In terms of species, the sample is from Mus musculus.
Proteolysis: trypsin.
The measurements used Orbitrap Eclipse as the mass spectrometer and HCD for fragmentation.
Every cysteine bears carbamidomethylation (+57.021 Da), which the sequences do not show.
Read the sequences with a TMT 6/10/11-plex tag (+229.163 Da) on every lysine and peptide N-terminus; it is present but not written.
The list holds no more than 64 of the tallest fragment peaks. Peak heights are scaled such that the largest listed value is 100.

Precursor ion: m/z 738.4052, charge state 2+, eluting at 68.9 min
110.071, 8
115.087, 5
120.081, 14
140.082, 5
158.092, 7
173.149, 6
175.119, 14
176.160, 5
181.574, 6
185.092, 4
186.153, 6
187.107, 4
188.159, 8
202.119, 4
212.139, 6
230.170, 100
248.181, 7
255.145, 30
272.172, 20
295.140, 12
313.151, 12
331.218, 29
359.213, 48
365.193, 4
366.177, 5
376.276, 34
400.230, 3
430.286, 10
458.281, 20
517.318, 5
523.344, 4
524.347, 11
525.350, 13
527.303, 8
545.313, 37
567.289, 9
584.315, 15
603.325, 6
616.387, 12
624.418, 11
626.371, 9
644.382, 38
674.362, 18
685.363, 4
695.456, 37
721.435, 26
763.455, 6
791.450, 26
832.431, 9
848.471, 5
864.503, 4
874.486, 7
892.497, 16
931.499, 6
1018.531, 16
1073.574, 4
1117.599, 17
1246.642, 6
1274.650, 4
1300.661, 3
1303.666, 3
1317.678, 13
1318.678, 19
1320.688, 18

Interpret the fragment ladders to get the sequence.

With a charge of 2+, the precursor at m/z 738.4052 amounts to 1474.796 Da as a neutral molecule.

We read the y series from the C-terminus, starting from water plus a proton (19.018):
y1 175.119: +156.101 = R
y2 272.172: +97.053 = P
y3 400.230: +128.058 = Q
y5 584.315: +184.085 = a gap consistent with P + S
y6 685.363: +101.048 = T
y7 832.431: +147.068 = F
y8 931.499: +99.068 = V
y9 1018.531: +87.032 = S
y10 1117.599: +99.068 = V
Beyond the last y ion, up to the whole peptide (MH+): 358.20 = E with the terminal +229.16

From a start of one proton (1.007), the b ions read from the N-terminal end:
b1 359.213: +358.206 = E with the terminal +229.16
b2 458.281: +99.068 = V
b3 545.313: +87.032 = S
b4 644.382: +99.069 = V
b5 791.450: +147.068 = F
b6 892.497: +101.047 = T

Sequence with mass gaps: EVSVFT[184.085 Da]QPR.

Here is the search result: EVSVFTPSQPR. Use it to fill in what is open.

184.085: PS, 184.085 by calculation
Total: 1474.798 Da calculated, 1474.796 Da from the precursor.

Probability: 0.99
Assigned peaks: 230.170 = cleaved tag; 359.213 = b1; 644.382 = b4; 545.313 = b3; 255.145 = y2-NH3; 331.218 = a1; 791.450 = b5; 458.281 = b2; 272.172 = y2; 1117.599 = y10; 892.497 = b6; 1018.531 = y9; 584.315 = y5; 120.081 = imm. F; 175.119 = y1; 295.140 = internal PSQ-H2O; 616.387 = a4; 313.151 = internal PSQ; 430.286 = a2; 626.371 = b4-H2O; 832.431 = y7; 567.289 = y5-NH3; 527.303 = b3-H2O; 874.486 = b6-H2O; 158.092 = y1-NH3; 931.499 = y8; 763.455 = a5; 517.318 = a3; 864.503 = a6; 685.363 = y6; 185.092 = internal PS; 187.107 = internal VS; 400.230 = y3